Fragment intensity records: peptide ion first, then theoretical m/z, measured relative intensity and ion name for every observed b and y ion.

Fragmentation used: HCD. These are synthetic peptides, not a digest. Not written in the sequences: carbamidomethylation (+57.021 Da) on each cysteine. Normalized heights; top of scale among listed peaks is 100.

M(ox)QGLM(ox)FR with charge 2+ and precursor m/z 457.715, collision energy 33
175.119 100 y1
276.101 17 b2
291.657 4 y4(2+)
320.168 3 y5(2+)
322.187 67 y2
333.123 12 b3
469.223 36 y3
582.307 42 y4
639.328 90 y5
767.387 17 y6

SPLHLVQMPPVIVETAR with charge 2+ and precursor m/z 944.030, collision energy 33
175.119 3 y1
185.092 2 b2
298.176 2 b3
347.204 1 y3
435.235 6 b4
548.319 7 b5
575.315 1 y5
647.388 4 b6
656.876 12 b12(2+)
775.446 3 b7
906.487 7 b8
981.573 22 y9
1112.613 6 y10
1240.672 9 y11
1312.745 100 b12
1339.740 13 y12
1452.824 7 y13
1641.903 3 b15

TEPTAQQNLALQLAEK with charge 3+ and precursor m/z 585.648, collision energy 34
147.113 37 y1
231.098 54 b2
276.155 12 y2
347.193 29 y3
443.274 16 y8(2+)
460.277 23 y4
500.235 9 b5
588.335 26 y5
628.294 9 b6
701.419 67 y6
756.352 14 b7
762.923 6 y14(2+)
772.456 100 y7
870.395 9 b8
885.540 21 y8
999.583 28 y9
1127.642 9 y10

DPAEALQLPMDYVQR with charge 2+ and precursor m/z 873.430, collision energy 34
175.119 11 y1
213.087 16 b2
284.124 27 b3
303.178 4 y2
402.246 3 y3
413.167 29 b4
454.718 1 y7(2+)
484.204 40 b5
565.309 34 y4
597.288 23 b6
680.336 4 y5
725.346 11 b7
811.377 3 y6
838.430 6 b8
908.429 100 y7
1021.514 38 y8
1149.572 32 y9
1262.656 26 y10
1333.693 21 y11
1462.736 7 y12
1533.773 3 y13

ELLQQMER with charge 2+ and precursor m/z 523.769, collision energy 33
175.119 33 y1
243.134 42 b2
304.162 13 y2
356.218 2 b3
435.202 37 y3
563.261 81 y4
691.319 100 y5
804.403 89 y6
917.487 2 y7

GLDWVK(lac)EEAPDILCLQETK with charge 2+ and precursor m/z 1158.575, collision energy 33
147.113 27 y1
171.113 46 b2
248.160 47 y2
286.140 100 b3
377.203 24 y3
472.219 67 b4
505.262 63 y4
571.287 63 b5
599.293 52 b10(2+)
618.346 94 y5
771.404 17 b6
1029.489 15 b8
1100.526 12 b9
1216.624 8 y10

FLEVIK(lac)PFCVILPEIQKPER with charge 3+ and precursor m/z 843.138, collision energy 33
175.119 24 y1
261.160 45 b2
390.202 31 b3
401.214 18 y3
489.271 15 b4
770.452 12 y6
996.547 100 y8
1109.631 38 y9
1222.715 23 y10
1321.784 12 y11

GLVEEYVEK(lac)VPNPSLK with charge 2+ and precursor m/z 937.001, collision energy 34
147.113 27 y1
171.113 21 b2
260.197 6 y2
270.181 30 b3
444.282 63 y4
558.325 10 y5
655.377 100 y6
691.330 7 b6
754.446 18 y7
954.562 8 y8
1083.604 21 y9
1182.673 10 y10
1345.736 8 y11

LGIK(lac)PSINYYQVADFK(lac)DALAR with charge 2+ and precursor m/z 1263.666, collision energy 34
171.113 10 b2
175.119 43 y1
246.156 13 y2
284.197 29 b3
359.240 10 y3
430.277 100 y4
484.313 50 b4
545.304 22 y5
668.398 6 b6
745.420 14 y6
892.489 91 y7
1007.516 38 y8
1022.013 9 y17(2+)
1078.553 82 y9
1122.071 7 y18(2+)
1177.621 55 y10
1178.613 34 y19(2+)
1305.680 51 y11
1468.743 69 y12
1631.806 35 y13
1745.849 54 y14
1858.933 9 y15
1945.965 11 y16